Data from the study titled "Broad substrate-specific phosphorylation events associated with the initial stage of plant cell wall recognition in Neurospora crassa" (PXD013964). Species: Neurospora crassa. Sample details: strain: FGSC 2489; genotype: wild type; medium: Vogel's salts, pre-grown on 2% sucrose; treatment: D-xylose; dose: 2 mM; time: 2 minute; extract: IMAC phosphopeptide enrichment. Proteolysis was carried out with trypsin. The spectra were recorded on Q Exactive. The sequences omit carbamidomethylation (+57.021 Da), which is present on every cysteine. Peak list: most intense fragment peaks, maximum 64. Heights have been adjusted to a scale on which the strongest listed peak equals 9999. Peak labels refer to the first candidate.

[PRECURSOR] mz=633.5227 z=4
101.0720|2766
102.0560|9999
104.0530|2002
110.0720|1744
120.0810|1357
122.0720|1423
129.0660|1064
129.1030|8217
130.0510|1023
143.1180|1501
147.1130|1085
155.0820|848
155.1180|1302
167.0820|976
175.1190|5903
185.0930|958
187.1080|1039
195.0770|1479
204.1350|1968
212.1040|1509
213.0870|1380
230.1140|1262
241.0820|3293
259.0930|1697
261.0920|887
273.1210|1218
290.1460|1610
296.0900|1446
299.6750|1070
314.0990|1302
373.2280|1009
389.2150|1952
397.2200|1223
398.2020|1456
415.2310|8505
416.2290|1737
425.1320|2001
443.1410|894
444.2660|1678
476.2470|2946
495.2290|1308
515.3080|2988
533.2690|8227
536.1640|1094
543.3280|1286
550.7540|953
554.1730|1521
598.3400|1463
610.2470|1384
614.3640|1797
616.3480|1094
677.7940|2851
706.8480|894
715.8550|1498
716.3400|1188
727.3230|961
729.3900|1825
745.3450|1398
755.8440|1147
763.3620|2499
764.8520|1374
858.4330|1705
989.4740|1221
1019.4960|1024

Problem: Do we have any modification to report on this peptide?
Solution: Yes, report phosphorylation on S10.

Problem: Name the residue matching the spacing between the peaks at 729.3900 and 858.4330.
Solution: With a residue mass of 129.0426, glutamate (E) matches the gap of 129.0430.

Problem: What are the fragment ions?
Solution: imm. Q 101.07; imm. E 102.06; imm. M 104.05; y1-H2O+ 129.10; y1+ 147.11; y2-NH3+ 187.11; y2+ 204.14; b6-H2O++ 299.68; b3+ 373.23; y4-H2O+ 397.22; y4-NH3+ 398.20; y4+ 415.23; b4+ 444.27; b5+ 515.31; y5+ 543.33; y10-H2O++ 550.75; b6-H2O+ 598.34; y6+ 614.36; b6+ 616.35; y7+ 729.39; y8+ 858.43; y9+ 989.47

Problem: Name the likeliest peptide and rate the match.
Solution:
1. KLMAATQEES(ph)DEEMEDAKPNGK [85%]
2. KLMAAT(ph)QEESDEEMEDAKPNGK [10%]
The site of the modification is ambiguous.

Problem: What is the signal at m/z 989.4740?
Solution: Ion y9+ is the peak at m/z 989.4740: the last 9 residues (MEDAKPNGK), charge 1+.

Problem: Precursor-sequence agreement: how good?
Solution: Compared with the calculated m/z (633.5224), the error amounts to +0.5 ppm.

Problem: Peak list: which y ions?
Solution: y1, y2, y4, y5, y6, y7, y8 and y9.